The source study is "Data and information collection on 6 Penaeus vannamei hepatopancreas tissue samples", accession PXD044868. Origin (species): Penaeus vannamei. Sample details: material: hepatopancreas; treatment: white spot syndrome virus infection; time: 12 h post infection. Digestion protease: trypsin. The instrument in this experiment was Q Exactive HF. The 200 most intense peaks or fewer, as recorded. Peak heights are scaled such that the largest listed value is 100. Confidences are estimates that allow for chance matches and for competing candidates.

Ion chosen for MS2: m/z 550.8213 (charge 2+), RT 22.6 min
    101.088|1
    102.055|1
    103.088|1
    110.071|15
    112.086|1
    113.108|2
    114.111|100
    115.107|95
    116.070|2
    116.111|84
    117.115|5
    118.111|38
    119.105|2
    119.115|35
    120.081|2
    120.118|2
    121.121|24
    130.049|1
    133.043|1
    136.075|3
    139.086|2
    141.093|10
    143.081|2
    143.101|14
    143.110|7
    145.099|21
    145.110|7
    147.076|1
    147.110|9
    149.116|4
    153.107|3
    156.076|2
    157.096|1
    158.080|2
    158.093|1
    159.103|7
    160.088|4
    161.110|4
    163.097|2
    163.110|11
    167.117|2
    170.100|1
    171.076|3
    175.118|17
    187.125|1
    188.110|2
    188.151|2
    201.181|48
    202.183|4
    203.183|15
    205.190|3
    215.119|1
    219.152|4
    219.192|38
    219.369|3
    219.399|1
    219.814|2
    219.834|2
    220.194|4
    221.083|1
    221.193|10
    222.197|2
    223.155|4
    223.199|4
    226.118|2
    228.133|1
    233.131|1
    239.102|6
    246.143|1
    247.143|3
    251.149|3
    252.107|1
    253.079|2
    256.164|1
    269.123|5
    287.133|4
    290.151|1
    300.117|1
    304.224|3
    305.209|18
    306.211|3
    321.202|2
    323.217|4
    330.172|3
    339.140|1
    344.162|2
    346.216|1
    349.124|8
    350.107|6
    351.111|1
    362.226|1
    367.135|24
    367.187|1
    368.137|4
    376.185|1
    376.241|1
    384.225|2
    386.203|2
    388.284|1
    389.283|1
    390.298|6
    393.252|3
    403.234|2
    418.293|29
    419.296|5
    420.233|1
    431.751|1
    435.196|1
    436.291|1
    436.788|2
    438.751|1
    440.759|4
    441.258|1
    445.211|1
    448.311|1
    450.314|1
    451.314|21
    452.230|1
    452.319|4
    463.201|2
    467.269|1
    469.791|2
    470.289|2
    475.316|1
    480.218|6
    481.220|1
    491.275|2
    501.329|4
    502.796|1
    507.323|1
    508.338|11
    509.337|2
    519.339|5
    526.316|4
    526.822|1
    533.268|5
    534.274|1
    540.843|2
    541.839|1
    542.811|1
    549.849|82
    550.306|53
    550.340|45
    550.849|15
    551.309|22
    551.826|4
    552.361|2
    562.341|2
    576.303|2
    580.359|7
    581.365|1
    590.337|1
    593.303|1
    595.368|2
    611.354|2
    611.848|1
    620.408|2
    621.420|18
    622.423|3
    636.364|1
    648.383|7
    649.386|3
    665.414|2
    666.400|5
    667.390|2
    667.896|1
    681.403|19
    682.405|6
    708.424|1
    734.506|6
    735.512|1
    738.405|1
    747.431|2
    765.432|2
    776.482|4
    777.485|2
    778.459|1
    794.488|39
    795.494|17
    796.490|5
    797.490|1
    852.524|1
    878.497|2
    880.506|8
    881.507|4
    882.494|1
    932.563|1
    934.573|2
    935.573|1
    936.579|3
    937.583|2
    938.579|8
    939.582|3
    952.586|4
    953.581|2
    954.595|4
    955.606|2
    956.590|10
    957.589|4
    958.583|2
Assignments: y1 at 451.314; y2 at 508.338; y3 at 621.420; y4 at 734.506; b3 at 367.135; b4 at 480.218; b5 at 593.303; b3-H2O at 349.124; b3-NH3 at 350.107; a3 at 339.140; imm. H at 110.071; tag ion at 305.209; reporter at 113.108; reporter at 114.111; reporter at 115.107; reporter at 116.111; reporter at 117.115; reporter at 118.111; reporter at 119.105; reporter at 119.115; reporter at 120.118; reporter at 121.121; tag ion isotope at 306.211; b3-NH3 isotope at 351.111; b3 isotope at 368.137; y1 isotope at 452.319; b4 isotope at 481.220; y2 isotope at 509.337; y3 isotope at 622.423; y4 isotope at 735.512
What it could be:
  DNHILGK(+304.21) (prob. 65%)
  DNHLLGK(+304.21) (prob. 20%)
Leucine and isoleucine cannot be told apart here.
Precursor neutral mass: 1099.628 Da